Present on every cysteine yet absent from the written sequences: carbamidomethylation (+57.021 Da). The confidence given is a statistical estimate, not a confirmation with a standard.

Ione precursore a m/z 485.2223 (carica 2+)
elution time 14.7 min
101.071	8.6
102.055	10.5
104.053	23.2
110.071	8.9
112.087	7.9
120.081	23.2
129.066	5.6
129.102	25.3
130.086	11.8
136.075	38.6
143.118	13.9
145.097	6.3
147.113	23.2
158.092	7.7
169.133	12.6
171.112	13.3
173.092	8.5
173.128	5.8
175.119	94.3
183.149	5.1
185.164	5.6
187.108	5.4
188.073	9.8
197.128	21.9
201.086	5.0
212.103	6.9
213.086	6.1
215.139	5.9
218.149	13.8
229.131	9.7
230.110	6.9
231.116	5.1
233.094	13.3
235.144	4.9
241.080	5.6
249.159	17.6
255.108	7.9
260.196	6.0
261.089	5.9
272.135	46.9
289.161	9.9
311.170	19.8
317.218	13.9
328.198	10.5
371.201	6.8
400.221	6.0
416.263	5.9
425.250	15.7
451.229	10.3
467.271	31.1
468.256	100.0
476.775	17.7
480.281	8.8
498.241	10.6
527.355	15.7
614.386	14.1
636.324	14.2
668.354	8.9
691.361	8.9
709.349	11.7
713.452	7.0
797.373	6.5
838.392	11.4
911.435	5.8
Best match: MENDYGLK 99%
Calculated monoisotopic mass: 968.4273 Da | Observed mass: 968.430 Da
Fragment matches: imm E at 102.055, imm M at 104.053, y1-H2O at 129.102, y1-NH3 at 130.086, imm Y at 136.075, y1 at 147.113, a2 at 233.094, y2 at 260.196, b2 at 261.089, y3 at 317.218, y4 at 480.281, y6 at 709.349, y7 at 838.392

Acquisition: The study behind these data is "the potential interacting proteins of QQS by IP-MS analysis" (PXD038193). Sample from Arabidopsis thaliana. Sample details: material: anthers; time: flower stage 12-15; genotype: QQS overexpression (35S:QQS-GFP); extract: anti-GFP immunoprecipitation. For digestion, trypsin was used. The instrument in this experiment was LTQ; ions were fragmented by HCD.